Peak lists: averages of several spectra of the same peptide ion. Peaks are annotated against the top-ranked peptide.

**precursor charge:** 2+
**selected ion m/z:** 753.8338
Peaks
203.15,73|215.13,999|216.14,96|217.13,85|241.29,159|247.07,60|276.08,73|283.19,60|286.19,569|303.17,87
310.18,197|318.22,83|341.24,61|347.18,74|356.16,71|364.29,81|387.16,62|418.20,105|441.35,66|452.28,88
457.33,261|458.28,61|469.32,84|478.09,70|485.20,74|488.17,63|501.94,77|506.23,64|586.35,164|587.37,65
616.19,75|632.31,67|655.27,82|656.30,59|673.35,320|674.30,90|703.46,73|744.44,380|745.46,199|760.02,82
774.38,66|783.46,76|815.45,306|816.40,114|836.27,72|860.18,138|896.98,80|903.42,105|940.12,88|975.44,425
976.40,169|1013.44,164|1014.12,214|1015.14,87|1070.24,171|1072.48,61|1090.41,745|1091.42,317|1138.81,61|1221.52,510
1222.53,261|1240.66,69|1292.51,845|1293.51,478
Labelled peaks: 215.13 (b2+), 286.19 (b3+), 310.18 (y2+), 457.33 (y3+), 458.28 (y3+ isotope), 488.17 (y8++), 586.35 (y4+), 587.37 (y4+ isotope), 655.27 (y5-H2O+), 673.35 (y5+), 703.46 (y12++), 744.44 (y6+), 745.46 (y6+ isotope), 815.45 (y7+), 903.42 (b9-H2O+), 975.44 (y8+), 976.40 (y8+ isotope), 1072.48 (y9-H2O+), 1090.41 (y9+), 1091.42 (y9+ isotope), 1221.52 (y10+), 1222.53 (y10+ isotope), 1292.51 (y11+), 1293.51 (y11+ isotope)
Assignment: TLAMDC(cam)AASEFYK (99%)
Modified residues: carbamidomethylation on C6
Molecular formula: C65H99N15O22S2
Calculated monoisotopic mass: 1505.6531 Da
Share of listed intensity explained: 68%
Backbone bonds with an ion: 11 of 12
Protein's organism: Escherichia coli

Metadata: The sample analysed here came from Escherichia coli. Frag. method: HCD. MS2 resolution: low (0.5 m/z tolerance).